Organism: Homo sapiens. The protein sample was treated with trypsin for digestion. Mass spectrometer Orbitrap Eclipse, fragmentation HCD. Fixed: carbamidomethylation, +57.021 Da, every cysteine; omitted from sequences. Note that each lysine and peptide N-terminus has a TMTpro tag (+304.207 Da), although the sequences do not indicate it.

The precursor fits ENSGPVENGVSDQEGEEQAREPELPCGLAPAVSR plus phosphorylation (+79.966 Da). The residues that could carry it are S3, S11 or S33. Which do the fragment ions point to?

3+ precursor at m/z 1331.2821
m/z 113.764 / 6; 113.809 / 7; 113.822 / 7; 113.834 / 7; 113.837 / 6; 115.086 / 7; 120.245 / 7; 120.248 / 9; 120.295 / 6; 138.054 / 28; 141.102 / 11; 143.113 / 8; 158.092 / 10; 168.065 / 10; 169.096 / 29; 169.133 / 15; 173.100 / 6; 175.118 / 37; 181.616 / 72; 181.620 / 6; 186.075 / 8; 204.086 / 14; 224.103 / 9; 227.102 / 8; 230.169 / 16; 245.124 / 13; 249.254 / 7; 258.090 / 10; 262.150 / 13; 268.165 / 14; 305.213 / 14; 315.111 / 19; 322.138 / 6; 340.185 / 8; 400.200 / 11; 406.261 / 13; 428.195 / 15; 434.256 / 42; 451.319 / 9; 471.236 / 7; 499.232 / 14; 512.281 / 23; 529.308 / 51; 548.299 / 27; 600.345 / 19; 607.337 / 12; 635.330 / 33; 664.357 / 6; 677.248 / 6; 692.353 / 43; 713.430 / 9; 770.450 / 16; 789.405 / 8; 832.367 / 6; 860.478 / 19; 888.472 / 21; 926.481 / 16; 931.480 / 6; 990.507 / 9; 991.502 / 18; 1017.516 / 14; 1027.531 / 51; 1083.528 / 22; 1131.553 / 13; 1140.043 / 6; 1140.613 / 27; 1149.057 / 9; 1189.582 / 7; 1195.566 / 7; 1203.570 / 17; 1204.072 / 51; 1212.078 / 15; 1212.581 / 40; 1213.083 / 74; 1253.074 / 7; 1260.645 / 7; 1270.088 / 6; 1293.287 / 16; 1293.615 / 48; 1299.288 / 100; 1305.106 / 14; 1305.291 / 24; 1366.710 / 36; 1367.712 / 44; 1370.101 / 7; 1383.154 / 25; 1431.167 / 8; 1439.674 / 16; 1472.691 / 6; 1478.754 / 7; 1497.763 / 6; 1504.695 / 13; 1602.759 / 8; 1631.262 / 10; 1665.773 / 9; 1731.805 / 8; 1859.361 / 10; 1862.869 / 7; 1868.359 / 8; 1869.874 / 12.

The modification must be on S11, not on S3, to fit b4+ at 692.353, b6+ at 888.472 and b7+ at 1017.516. Take y5+ at 529.308, y10+ at 1027.531 and y13+ at 1366.710: this evidence fits S11 and not S33. The site of modification is S11; the peptide is ENSGPVENGVS[+79.9663]DQEGEEQAREPELPCGLAPAVSR.

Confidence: firm
Ions assigned: y1+ at 175.118 | y2+ at 262.150 | y5+ at 529.308 | y6+ at 600.345 | y7+ at 713.430 | y8+ at 770.450 | y10+ at 1027.531 | y11+ at 1140.613 | y13+ at 1366.710 | y18++ at 990.507 | y20++ at 1083.528 | y22++ at 1212.078 | b1+ at 434.256 | b2+ at 548.299 | b3+ at 635.330 | b4+ at 692.353 | b5+ at 789.405 | b6+ at 888.472 | b7+ at 1017.516 | b8+ at 1131.553 | y1-NH3+ at 158.092 | y2-NH3+ at 245.124 | y5-NH3+ at 512.281 | y22-NH3++ at 1203.570 | b30-H3PO4++ at 1731.805 | a1+ at 406.261 | a3+ at 607.337 | a4+ at 664.357 | a6+ at 860.478 | PAV internal at 268.165 | PCG internal at 315.111 | PEL internal at 340.185 | LPCG internal at 428.195 | PCGLA internal at 499.232 | intact tag at 305.213 | y22++ isotope at 1212.581 | y22++ 2nd isotope at 1213.083 | y13+ isotope at 1367.712